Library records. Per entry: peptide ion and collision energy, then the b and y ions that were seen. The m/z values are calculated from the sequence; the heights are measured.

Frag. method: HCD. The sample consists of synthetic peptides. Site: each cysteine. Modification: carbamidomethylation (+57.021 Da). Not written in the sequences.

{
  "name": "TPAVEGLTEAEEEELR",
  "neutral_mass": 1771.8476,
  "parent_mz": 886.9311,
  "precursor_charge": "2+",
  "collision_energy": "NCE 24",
  "productMz": [175.119, 199.108, 270.145, 288.203, 369.213, 417.246, 498.256, 546.288, 555.277, 609.796, 668.361, 675.331, 702.828, 752.362, 769.409, 787.881, 804.373, 836.407, 875.411, 898.452, 969.489, 1004.453, 1098.531, 1105.501, 1218.585, 1227.574, 1275.606, 1356.617, 1404.649, 1485.659, 1503.717, 1574.754, 1598.743],
  "rel_int": [9, 22, 69, 13, 70, 8, 61, 10, 18, 1, 34, 18, 5, 6, 14, 8, 21, 41, 48, 13, 8, 37, 6, 94, 20, 3, 96, 3, 100, 4, 25, 16, 2],
  "ion": ["y1", "b2", "b3", "y2", "b4", "y3", "b5", "y4", "b6", "y10 2+", "b7", "y5", "y12 2+", "y13 2+", "b8", "y14 2+", "y6", "y15 2+", "y7", "b9", "b10", "y8", "b11", "y9", "y10", "b12", "y11", "b13", "y12", "b14", "y13", "y14", "b15"]
}

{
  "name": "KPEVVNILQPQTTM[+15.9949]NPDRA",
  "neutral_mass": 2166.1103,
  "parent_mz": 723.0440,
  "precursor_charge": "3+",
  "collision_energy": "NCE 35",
  "productMz": [226.155, 246.156, 334.192, 355.198, 390.734, 454.266, 458.236, 553.334, 572.279, 573.764, 667.377, 719.314, 780.461, 820.362, 893.545, 921.409, 1021.604, 1049.468, 1146.521],
  "rel_int": [6, 25, 8, 5, 3, 13, 24, 16, 16, 38, 70, 9, 100, 15, 36, 31, 20, 6, 40],
  "ion": ["b2", "y2", "b6 2+", "b3", "b7 2+", "b4", "y4", "b5", "y5", "y10 2+", "b6", "y6", "b7", "y7", "b8", "y8", "b9", "y9", "y10"]
}

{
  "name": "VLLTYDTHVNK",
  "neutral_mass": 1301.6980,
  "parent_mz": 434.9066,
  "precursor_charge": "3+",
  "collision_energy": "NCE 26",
  "productMz": [131.081, 147.113, 213.160, 261.156, 299.669, 326.244, 360.224, 438.714, 489.238, 545.780, 598.331, 602.322, 713.358, 876.421, 977.469],
  "rel_int": [6, 25, 89, 22, 15, 9, 16, 38, 85, 100, 26, 20, 64, 92, 65],
  "ion": ["y2 2+", "y1", "b2", "y2", "y5 2+", "b3", "y3", "y7 2+", "y8 2+", "y9 2+", "y5", "y10 2+", "y6", "y7", "y8"]
}

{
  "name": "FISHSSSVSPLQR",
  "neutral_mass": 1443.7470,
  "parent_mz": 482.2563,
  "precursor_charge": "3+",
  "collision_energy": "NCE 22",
  "productMz": [175.119, 208.634, 243.129, 257.161, 261.160, 286.645, 300.677, 303.178, 330.161, 348.192, 350.211, 373.677, 393.727, 416.262, 423.211, 437.243, 466.727, 485.251, 513.314, 515.254, 549.289, 571.796, 572.283, 592.805, 600.346, 649.347, 659.315, 699.415, 746.347, 786.447, 845.415, 873.479, 932.447, 960.511],
  "rel_int": [2, 1, 1, 63, 4, 1, 44, 6, 1, 1, 2, 3, 1, 11, 6, 1, 22, 1, 100, 2, 1, 1, 2, 22, 54, 5, 2, 3, 19, 1, 17, 1, 9, 1],
  "ion": ["y1", "y3 2+", "b4 2+", "y4 2+", "b2", "b5 2+", "y5 2+", "y2", "b6 2+", "b3", "y6 2+", "b7 2+", "y7 2+", "y3", "b8 2+", "y8 2+", "b9 2+", "b4", "y4", "b10 2+", "y10 2+", "b11 2+", "b5", "y11 2+", "y5", "y12 2+", "b6", "y6", "b7", "y7", "b8", "y8", "b9", "y9"]
}